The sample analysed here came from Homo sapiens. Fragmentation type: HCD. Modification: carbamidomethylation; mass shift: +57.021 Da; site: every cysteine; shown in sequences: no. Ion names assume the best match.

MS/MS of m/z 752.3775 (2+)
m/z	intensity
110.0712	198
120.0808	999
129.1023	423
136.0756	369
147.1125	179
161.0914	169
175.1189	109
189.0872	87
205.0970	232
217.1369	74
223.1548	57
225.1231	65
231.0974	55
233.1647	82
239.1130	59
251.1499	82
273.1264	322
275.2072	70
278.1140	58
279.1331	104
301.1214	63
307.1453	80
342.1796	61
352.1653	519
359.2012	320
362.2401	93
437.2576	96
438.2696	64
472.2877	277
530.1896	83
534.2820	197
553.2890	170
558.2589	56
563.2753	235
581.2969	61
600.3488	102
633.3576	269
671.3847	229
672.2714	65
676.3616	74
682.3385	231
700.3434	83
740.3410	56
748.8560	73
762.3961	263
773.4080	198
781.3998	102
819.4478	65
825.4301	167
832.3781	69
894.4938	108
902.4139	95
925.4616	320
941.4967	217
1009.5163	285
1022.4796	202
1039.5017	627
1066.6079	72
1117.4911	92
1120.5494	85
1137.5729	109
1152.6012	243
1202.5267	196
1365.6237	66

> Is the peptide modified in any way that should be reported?
No, there is none to report.

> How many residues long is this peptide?
Its length is 13 residues.

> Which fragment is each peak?
imm(F) at 120.0808, y9 at 1039.5017, b3 at 352.1653, y1-H2O at 129.1023, imm(Y) at 136.0756, y8 at 925.4616, y6 at 633.3576, y7 at 762.3961, y10 at 1152.6012, b2 at 205.0970, y9-NH3 at 1022.4796, y5 at 534.2820, y1 at 147.1125, y3 at 362.2401, y2 at 275.2072, int(NY) at 278.1140

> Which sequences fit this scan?
FGFINYEVGDSKK [99%]